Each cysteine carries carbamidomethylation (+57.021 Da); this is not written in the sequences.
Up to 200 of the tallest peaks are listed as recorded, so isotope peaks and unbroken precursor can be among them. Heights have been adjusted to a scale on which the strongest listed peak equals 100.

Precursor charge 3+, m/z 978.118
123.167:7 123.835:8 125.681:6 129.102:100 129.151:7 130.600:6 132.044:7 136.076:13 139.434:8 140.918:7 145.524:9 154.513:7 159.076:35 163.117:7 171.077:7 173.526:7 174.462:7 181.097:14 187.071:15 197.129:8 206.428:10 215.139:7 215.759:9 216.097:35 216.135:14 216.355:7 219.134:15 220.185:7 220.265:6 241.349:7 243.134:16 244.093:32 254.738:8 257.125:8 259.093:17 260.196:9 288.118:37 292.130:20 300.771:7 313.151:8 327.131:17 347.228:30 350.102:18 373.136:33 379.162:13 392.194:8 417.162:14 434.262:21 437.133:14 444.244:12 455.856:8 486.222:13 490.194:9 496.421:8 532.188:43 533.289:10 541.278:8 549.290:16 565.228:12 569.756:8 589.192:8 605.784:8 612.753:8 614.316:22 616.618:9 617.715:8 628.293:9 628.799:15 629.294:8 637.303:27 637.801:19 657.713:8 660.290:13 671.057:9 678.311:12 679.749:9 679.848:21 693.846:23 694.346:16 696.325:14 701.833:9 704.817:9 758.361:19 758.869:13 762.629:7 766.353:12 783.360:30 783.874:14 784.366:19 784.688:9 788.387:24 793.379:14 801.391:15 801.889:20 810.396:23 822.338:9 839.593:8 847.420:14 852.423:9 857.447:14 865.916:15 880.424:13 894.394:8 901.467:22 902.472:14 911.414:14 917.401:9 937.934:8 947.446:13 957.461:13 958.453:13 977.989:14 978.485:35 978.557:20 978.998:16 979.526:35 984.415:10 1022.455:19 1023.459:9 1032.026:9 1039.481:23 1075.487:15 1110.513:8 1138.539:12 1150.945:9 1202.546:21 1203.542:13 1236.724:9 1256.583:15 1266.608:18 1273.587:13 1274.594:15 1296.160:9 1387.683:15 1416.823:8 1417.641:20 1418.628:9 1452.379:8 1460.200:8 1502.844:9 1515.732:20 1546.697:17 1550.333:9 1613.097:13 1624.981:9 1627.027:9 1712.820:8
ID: TGEEDKKINEELESQYQQSM[Oxidation]DSKLS
ID confidence: 99%
Alternative assignments: -
Theoretical neutral mass: 2931.3291 Da
Explained intensity: 54%
Protein's organism: Homo sapiens
Annotated peaks: imm. Y 136.076, b2 159.076, int(GE) 187.071, int(EL-CO) 215.139, int(SQ) 216.097, int(SK) 216.135, y2 219.134, int(EL) 243.134, int(NE) 244.093, int(QQ) 257.125, int(EE) 259.093, b3 288.118, int(QY) 292.130, y3 347.228, int(SM[Oxidation]D) 350.102, int(NEE) 373.136, int(SQY) 379.162, b4 417.162, y4 434.262, int(SM[Oxidation]DS) 437.133, int(DSKL) 444.244, int(INEE) 486.222, b5 532.188, y5 549.290, b11-H2O²⁺ 628.293, b11-NH3²⁺ 628.799, b11²⁺ 637.303, b11²⁺ iso1 637.801, b6 660.290, y6-H2O 678.311, b12²⁺ 693.846, b12²⁺ iso1 694.346, y6 696.325, b13²⁺ 758.361, b13²⁺ iso1 758.869, y7 783.360, y7 iso1 784.366, b7 788.387, b14-NH3²⁺ 793.379, b14²⁺ 801.889, y8-CH4SO 847.420, b15²⁺ 865.916, y8-NH3 894.394, b8 901.467, b8 iso1 902.472, y8 911.414, b16²⁺ 947.446, y9-NH3 1022.455, y9-NH3 iso1 1023.459, y9 1039.481, b18²⁺ 1075.487, b19-NH3²⁺ 1110.513, y10-CH4SO 1138.539, y10 1202.546, y10 iso1 1203.542, b11-NH3 1256.583, y11-CH4SO 1266.608, b11 1273.587, b11 iso1 1274.594, y12 1417.641, b13 1515.732, y13 1546.697, b15-H2O 1712.820

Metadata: Sample: Homo sapiens. Fragmentation by HCD.